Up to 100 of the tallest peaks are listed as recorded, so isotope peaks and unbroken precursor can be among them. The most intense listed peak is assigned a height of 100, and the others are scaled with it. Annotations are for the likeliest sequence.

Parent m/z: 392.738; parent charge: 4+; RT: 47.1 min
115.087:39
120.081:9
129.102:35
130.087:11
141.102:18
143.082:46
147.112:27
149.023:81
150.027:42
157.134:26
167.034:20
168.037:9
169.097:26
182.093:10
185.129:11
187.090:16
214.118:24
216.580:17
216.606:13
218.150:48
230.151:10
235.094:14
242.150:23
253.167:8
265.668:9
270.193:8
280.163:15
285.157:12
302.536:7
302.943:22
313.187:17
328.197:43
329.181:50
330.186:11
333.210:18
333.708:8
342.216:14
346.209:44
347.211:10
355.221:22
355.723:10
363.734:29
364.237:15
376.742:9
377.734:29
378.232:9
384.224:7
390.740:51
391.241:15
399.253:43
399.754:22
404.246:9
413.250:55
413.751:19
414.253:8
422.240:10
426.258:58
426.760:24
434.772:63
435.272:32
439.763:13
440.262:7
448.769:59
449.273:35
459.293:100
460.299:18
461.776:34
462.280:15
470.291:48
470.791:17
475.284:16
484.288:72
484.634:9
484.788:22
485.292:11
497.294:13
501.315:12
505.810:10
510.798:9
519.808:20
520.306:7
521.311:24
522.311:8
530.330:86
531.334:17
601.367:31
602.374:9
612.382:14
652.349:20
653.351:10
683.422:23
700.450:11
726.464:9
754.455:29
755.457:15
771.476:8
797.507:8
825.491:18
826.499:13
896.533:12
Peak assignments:
- 147.112: y(1)
- 218.150: y(2)
- 346.209: y(3)
- 459.293: y(4)
- 230.151: y(4)^2+
- 530.330: y(5)
- 265.668: y(5)^2+
- 601.367: y(6)
- 270.193: b(2)
- 484.288: b(4)
- 612.382: b(5)
- 683.422: b(6)
- 342.216: b(6)^2+
- 754.455: b(7)
- 377.734: b(7)^2+
- 825.491: b(8)
- 413.250: b(8)^2+
- 896.533: b(9)
- 448.769: b(9)^2+
- 519.808: b(11)^2+
- 129.102: y(1)-18
- 130.087: y(1)-17
- 328.197: y(3)-18
- 329.181: y(3)-17
- 253.167: b(2)-17
- 333.210: b(6)-18^2+
- 404.246: b(8)-18^2+
- 439.763: b(9)-18^2+
- 475.284: b(10)-18^2+
- 510.798: b(11)-18^2+
- 726.464: a(7)
- 115.087: int(AA-28)
- 143.082: int(AA)
- 157.134: int(AL-28)
- 185.129: int(AL)
- 214.118: int(AAA)
- 242.150: int(LQ)
- 285.157: int(AAAA)
- 313.187: int(ALQ)
- 384.224: int(AALQ)
- 330.186: y(3)-17 isotope
- 333.708: b(6)-18^2+ isotope
- 347.211: y(3) isotope
- 378.232: b(7)^2+ isotope
- 413.751: b(8)^2+ isotope
- 414.253: b(8)^2+ 2nd isotope
- 440.262: b(9)-18^2+ isotope
- 449.273: b(9)^2+ isotope
- 460.299: y(4) isotope
- 485.292: b(4) isotope
- 520.306: b(11)^2+ isotope
- 531.334: y(5) isotope
- 602.374: y(6) isotope
- 755.457: b(7) isotope
- 826.499: b(8) isotope
Candidate: LRVDKAAAAAAALQAK
How sure: near certain
Mods: none | Molecular formula: C68H122N22O20 | Matched intensity: 57% | From protein: Large ribosomal subunit protein uL4 (RPL4, P36578) | Location: 349-364 | Observed mass: 1566.923 Da | Residues whose order the peaks leave open: L1-R2, V3-D4

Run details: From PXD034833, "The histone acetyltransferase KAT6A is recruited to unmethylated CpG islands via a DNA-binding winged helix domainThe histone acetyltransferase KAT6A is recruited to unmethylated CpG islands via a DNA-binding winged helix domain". Sample origin: Homo sapiens. The sample: strain: HEK293; material: cells; extract: FLAG immunoprecipitation. The peptides result from digestion with trypsin. The spectra come from Q Exactive HF, and fragmentation was by HCD.